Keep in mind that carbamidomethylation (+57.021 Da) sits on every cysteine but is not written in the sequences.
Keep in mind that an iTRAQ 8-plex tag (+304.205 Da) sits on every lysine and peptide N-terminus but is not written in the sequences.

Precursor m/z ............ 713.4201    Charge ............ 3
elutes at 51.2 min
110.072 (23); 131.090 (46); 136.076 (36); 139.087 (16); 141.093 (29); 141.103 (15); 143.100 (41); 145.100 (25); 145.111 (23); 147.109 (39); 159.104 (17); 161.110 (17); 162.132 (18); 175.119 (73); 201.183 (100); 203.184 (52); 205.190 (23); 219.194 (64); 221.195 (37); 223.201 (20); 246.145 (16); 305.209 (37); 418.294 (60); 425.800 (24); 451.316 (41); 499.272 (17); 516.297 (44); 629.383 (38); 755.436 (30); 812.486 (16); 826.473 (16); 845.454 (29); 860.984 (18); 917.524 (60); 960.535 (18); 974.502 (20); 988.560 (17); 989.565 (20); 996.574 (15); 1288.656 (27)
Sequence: LKGSGLESELPMLR - firm, 99%
Modifications: only the fixed ones
Formula: C80[13C]14H164N24[15N]2O27S
Calculated monoisotopic mass: 2137.2390 Da
Precursor error: -0.3 ppm
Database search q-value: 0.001
Precursor neutral mass: 2137.238 Da
Residues whose order the peaks leave open: G3-L6, S8-E9, P11-L13
Annotated peaks:
mz,ion
175.119,y1
418.294,b1
425.800,b2 2+
499.272,y4-NH3
516.297,y4
629.383,y5
755.436,b9 2+
845.454,y7
860.984,y13 2+
917.524,b12-NH3 2+
974.502,y8
1288.656,y12

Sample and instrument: Taxon: Prorocentrum donghaiense. Digested with trypsin. Instrument used: Q Exactive. Fragmentation used: HCD.